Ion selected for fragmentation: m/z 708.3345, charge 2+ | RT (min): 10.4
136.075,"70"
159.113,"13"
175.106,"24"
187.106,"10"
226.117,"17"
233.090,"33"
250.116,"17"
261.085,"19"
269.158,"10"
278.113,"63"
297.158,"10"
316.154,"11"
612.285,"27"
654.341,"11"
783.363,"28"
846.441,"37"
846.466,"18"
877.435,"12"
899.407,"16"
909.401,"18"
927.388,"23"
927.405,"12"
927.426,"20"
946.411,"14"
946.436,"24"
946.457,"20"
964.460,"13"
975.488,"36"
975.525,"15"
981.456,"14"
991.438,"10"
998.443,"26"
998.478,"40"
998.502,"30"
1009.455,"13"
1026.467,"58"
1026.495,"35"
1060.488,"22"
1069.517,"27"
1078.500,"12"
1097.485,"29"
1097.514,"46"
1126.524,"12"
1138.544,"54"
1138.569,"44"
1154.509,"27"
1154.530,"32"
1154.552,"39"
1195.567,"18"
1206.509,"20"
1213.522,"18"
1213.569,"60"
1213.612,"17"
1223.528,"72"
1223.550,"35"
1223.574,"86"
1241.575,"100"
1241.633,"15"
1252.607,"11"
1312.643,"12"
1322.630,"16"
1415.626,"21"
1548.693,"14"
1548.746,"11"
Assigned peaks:
y2: 175.106
y10: 846.441
y11: 975.488
y12: 1138.544
y13: 1252.607
b2: 278.113
b8: 927.388
b9: 1026.467
b10: 1097.514
b11: 1154.530
b12: 1241.575
b2-NH3: 261.085
b8-H2O: 909.401
b9-NH3: 1009.455
b12-H2O: 1223.550
b12-H2O 2+: 612.285
b13-H2O: 1322.630
a2: 250.116
a8: 899.407
a9: 998.478
a11: 1126.524
a12: 1213.569
immonium Y: 136.075
What it could be:
* YNYEGRGSVAGSVG (prob. 0.99)
PTMs: none
Formula: C60H90N18O22
Monoisotopic mass: 1414.6477 Da
Mass error: +4.8 ppm
Bonds covered: 9 of 13
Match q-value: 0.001
Species: Homo sapiens
Neutral mass: 1414.654 Da
Order taken from the database: G5-S8, V13-G14

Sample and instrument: The sample material stems from Homo sapiens. The peptides went into the measurement without being digested by a protease. Instrument: TripleTOF 5600.